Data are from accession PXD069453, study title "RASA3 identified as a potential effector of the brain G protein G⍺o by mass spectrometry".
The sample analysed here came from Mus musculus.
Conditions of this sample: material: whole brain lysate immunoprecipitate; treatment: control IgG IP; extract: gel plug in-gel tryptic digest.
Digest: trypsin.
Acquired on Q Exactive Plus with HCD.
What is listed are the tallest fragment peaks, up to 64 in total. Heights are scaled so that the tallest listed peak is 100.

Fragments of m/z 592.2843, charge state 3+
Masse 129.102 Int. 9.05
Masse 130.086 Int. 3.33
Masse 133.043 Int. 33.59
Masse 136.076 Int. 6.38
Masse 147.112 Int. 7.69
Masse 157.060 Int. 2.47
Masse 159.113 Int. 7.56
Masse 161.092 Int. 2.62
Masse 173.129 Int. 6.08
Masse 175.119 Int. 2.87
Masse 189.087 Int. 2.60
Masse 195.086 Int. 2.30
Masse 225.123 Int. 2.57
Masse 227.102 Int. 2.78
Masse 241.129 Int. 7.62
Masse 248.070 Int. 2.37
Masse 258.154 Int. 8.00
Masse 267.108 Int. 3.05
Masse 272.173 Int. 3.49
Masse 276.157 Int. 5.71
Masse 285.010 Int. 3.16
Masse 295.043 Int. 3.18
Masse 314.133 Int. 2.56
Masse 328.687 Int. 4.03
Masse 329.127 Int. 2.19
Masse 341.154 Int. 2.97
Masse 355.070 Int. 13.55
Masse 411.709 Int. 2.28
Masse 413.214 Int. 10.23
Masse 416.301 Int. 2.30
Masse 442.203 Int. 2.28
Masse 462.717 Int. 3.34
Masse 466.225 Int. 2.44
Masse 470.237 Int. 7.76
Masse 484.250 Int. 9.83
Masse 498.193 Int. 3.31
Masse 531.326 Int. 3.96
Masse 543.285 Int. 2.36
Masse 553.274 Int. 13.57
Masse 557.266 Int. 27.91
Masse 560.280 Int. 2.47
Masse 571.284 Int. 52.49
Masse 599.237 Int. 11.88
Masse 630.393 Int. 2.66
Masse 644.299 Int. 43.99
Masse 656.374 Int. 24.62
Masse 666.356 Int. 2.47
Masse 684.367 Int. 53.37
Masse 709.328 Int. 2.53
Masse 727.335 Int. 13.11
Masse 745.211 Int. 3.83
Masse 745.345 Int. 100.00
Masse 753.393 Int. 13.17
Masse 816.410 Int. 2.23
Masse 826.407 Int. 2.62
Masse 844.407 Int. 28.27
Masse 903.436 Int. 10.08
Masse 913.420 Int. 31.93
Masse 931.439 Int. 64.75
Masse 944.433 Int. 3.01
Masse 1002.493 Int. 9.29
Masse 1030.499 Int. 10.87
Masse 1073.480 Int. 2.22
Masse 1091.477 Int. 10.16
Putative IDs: {"TRPESIC(cam)SVTSSGHEK": "99%"}
Mods: carbamidomethylation on C7
Molecular formula: C71H119N23O28S
Calculated monoisotopic mass: 1773.8316 Da
Explained intensity: 83%
Cleavages seen: 13 of 15
From protein: Pleckstrin homology domain containing, family A member 5 (Plekha5, E9Q6H8)
Position in protein: 474-489
Organism: Mus musculus
Order not shown by the fragments: T1-R2, P3-E4
Ions assigned: y1-H2O at 129.102 | y1-NH3 at 130.086 | imm C(cam) at 133.043 | y1 at 147.112 | internal TS-CO at 161.092 | internal TS at 189.087 | internal GH at 195.086 | internal PE at 227.102 | b2-NH3 at 241.129 | internal C(cam)S at 248.070 | b2 at 258.154 | internal HE at 267.108 | y2 at 276.157 | internal PES at 314.133 | y3 at 413.214 | b8 2+ at 466.225 | y4 at 470.237 | b4 at 484.250 | a5 at 543.285 | b5-H2O at 553.274 | y5 at 557.266 | b5 at 571.284 | y6 at 644.299 | a6 at 656.374 | b6-H2O at 666.356 | b6 at 684.367 | y7-H2O at 727.335 | y7 at 745.345 | y8-H2O at 826.407 | b7 at 844.407 | a8 at 903.436 | b8-H2O at 913.420 | b8 at 931.439 | b9 at 1030.499 | y10-H2O at 1073.480 | y10 at 1091.477